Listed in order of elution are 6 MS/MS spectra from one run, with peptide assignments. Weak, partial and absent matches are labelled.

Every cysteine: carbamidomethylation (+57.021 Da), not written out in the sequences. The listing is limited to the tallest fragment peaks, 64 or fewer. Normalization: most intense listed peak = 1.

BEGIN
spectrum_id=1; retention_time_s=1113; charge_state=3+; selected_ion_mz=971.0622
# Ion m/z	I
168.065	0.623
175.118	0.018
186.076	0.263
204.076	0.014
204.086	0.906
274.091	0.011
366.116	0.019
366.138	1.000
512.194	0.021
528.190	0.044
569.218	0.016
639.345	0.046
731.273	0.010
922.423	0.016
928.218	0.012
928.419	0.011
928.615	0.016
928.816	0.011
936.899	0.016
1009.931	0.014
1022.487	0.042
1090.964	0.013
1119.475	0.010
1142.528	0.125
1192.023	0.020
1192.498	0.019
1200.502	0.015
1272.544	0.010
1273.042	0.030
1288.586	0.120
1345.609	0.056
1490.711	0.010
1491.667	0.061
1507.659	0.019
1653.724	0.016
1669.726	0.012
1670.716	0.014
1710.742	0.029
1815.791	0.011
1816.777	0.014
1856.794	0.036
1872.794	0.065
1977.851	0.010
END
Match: AN(+1971.72)DTSYIR, high
Chemical formula: C115H187N17O69; Calculated mass: 2910.1647 Da; Precursor error: +0.0 ppm; Intensity explained: 87%
Peak labels:
ox HexHexNAc 366.138
ox HexNAc 204.086
ox HexNAc-2H2O 168.065
ox HexNAc-H2O 186.076
Y1 1142.528
Y1+Fuc 1288.586
Y2+Fuc 1491.667
Y2 1345.609
y5 639.345
ox Hex2HexNAc 528.190
ox HexHexNAcFuc 512.194
Y3 1507.659
y1 175.118
Y4 isotope 1670.716
Y4 1669.726

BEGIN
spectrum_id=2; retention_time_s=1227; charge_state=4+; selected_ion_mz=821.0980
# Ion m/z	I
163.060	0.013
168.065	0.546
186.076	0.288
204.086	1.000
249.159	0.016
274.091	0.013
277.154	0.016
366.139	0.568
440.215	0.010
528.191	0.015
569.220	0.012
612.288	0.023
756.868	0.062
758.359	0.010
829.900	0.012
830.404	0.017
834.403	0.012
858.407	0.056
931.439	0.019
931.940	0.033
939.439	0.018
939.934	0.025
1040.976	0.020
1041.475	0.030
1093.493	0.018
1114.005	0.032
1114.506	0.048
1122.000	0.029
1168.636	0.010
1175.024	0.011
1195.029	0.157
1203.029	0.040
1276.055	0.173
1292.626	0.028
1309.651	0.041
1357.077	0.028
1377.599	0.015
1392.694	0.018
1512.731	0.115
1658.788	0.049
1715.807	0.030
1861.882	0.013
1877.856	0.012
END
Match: YLYLASN(+1971.72)HSNK, high
Chemical formula: C135H213N21O72; Calculated mass: 3280.3651 Da; Precursor error: -0.7 ppm; Intensity explained: 80%
Peak labels:
ox HexNAc 204.086
ox HexHexNAc 366.139
ox HexNAc-2H2O 168.065
ox HexNAc-H2O 186.076
Y1 1512.731
Y1++ 756.868
Y2++ 858.407
Y1+Fuc 1658.788
Y0 1309.651
Y2+Fuc++ isotope 931.940
Y2 1715.807
Y3++ isotope 939.934
Y2+Fuc++ 931.439
Y3++ 939.439
Y1+Fuc++ isotope 830.404
a2 249.159
b2 277.154
ox Hex2HexNAc 528.191
Y2+Fuc 1861.882
Y1+Fuc++ 829.900
Y3 1877.856
b3 440.215

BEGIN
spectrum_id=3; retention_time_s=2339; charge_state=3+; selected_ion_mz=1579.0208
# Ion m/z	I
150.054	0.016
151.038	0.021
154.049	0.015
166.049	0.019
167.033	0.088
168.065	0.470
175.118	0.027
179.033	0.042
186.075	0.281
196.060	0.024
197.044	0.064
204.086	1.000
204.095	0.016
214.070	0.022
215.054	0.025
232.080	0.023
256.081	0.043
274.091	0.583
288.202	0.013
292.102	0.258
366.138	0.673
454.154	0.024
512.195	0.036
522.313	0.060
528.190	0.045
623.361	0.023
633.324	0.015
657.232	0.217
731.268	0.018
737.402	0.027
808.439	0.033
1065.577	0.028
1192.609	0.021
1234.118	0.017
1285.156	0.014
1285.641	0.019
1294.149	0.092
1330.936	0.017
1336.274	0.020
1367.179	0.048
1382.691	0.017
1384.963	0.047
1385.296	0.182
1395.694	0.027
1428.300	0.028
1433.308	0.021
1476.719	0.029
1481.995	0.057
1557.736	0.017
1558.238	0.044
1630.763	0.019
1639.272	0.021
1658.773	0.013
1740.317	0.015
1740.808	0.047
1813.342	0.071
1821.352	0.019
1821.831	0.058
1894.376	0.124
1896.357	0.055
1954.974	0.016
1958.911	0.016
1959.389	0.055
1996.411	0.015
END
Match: no peptide assigned

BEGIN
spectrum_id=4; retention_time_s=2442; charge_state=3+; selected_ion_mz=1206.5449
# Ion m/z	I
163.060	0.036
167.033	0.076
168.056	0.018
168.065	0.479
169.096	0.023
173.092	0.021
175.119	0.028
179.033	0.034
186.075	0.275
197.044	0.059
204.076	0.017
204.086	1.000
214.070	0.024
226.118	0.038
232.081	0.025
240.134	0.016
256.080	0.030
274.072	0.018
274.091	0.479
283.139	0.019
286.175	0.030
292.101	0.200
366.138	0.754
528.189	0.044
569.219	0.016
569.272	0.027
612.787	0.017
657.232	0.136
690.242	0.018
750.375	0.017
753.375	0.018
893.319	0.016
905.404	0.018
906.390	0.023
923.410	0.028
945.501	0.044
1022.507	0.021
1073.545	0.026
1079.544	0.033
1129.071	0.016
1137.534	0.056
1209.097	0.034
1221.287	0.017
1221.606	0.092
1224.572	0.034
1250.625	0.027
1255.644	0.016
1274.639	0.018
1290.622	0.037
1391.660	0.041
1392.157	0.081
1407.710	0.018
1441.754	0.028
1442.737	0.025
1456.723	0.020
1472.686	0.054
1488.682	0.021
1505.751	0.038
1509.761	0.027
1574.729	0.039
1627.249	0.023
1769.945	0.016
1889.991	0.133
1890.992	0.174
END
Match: TALFPDLLAQGNASLR with an N-glycan of about 1931 Da, composition not settled, high
Peak labels:
ox HexNAc 204.086
ox HexHexNAc 366.138
ox HexNAc-2H2O 168.065
ox HexNAc-H2O 186.075
Y1 isotope 1890.992
Y1 1889.991
Y1++ 945.501
ox Hex2HexNAc 528.189
Y4++ 1209.097
b3 286.175
y1 175.119
b2 173.092

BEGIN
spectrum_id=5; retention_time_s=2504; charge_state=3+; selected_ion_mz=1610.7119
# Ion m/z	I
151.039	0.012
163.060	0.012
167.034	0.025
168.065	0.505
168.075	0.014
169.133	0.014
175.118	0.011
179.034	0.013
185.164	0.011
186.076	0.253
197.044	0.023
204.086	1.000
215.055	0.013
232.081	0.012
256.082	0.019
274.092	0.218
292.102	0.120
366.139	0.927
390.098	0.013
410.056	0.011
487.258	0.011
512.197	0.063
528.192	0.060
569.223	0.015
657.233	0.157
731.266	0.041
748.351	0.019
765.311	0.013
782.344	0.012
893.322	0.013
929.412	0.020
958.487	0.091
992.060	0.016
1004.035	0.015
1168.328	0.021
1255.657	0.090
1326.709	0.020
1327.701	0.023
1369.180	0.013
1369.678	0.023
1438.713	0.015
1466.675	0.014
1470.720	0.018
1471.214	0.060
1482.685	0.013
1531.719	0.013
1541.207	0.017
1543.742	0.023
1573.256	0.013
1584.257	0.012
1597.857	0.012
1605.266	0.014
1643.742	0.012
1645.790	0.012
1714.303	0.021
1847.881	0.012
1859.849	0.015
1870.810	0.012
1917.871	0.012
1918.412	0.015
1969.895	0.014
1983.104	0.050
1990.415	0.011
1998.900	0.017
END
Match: NPNNDQVFPNGTLAPSIPIWGGSWR, glycosylated (about 2093 Da of glycan, composition uncertain), high
Peak labels:
ox HexNAc 204.086
ox HexHexNAc 366.139
ox HexNAc-2H2O 168.065
ox HexNAc-H2O 186.076
y8 958.487
y11 1255.657
ox HexHexNAcFuc 512.197
Y1++ isotope 1471.214
ox Hex2HexNAc 528.192
Y0++ isotope 1369.678
y12 isotope 1327.701
Y1+Fuc++ 1543.742
b8 929.412
y12 1326.709
y6 748.351
Y1++ 1470.720
Y0++ 1369.180
b14 1482.685
b7-NH3 765.311
b7 782.344
y15 1597.857
y1 175.118

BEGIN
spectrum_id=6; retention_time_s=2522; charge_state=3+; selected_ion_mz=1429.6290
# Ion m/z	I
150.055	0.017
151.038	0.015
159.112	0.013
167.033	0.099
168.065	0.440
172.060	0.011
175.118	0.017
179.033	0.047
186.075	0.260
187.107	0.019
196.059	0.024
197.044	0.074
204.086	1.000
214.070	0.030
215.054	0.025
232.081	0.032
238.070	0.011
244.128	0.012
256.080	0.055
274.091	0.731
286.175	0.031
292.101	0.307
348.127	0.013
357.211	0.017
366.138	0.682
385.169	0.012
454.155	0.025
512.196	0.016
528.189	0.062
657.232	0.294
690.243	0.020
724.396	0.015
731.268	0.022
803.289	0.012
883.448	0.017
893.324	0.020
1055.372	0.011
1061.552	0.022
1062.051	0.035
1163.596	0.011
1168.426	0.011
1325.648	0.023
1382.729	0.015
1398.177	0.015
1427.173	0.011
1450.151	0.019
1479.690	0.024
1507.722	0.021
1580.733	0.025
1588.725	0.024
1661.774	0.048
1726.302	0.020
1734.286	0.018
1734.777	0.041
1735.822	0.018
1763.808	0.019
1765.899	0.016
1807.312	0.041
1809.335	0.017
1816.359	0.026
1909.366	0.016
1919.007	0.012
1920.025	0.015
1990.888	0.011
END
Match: SVVAPATDGGLNLTSTFLR plus an N-glycan near 2368 Da; its composition is open, high
Peak labels:
ox HexNAc 204.086
ox NeuAc-H2O 274.091
ox HexHexNAc 366.138
ox HexNAc-2H2O 168.065
ox NeuAc 292.101
ox HexHexNAcNeuAc 657.232
ox HexNAc-H2O 186.075
ox Hex2HexNAc 528.189
Y1++ isotope 1062.051
b3 286.175
Y1++ 1061.552
b2 187.107
b4 357.211
y1 175.118
ox HexHexNAcFuc 512.196
Y0 isotope 1920.025
y6 724.396
a2 159.112
internal-PATD 385.169
Y0 1919.007

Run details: Proteins were proteolysed with trypsin. Tandem mass spectra were obtained by HCD.